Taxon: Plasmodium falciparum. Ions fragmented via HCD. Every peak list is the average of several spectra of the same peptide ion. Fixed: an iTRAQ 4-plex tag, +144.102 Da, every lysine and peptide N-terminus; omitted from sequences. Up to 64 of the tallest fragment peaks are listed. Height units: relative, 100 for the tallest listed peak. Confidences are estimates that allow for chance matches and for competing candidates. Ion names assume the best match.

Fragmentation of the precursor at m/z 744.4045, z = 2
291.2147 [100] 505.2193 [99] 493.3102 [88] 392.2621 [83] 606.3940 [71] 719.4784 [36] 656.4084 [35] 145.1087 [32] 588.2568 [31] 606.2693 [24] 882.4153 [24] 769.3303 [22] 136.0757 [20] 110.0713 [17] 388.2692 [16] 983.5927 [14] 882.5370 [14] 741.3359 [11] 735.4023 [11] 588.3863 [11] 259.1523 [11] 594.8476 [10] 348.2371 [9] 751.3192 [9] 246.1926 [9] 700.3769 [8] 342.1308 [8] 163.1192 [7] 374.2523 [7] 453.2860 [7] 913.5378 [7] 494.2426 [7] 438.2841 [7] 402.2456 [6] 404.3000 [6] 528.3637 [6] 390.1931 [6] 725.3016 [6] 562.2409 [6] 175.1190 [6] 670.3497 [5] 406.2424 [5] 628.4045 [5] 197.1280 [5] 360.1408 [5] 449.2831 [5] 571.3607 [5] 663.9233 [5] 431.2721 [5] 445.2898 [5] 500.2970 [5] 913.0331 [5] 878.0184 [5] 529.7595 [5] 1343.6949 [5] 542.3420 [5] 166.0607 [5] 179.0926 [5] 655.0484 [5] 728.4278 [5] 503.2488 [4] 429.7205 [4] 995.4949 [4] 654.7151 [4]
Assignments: 291.21 is y1, 392.26 is y2, 493.31 is y3, 606.39 is y4, 719.48 is y5, 882.54 is y6, 983.59 is y7, 259.15 is b1, 390.19 is b2, 505.22 is b3, 606.27 is b4, 769.33 is b5, 882.42 is b6, 995.49 is b7, 374.25 is y2-18, 588.39 is y4-18, 588.26 is b4-18, 751.32 is b5-18, 741.34 is a5, 735.40 is prec-18^2, 136.08 is immonium Y, 145.11 is cleaved tag
Proposed peptide: NMDTYLLTTK
How sure: 99%
Mods: only the fixed ones | Formula: C60[13C]6H110N14[15N]2O20S | Theoretical neutral mass: 1486.7945 Da | Cleavages seen: 9 of 9 | Protein match: Protein SEY1 homolog (SEY1, Q8ILT5) | Residues: 556-565 | Organism: Plasmodium falciparum | Order not fixed by the main ion series: none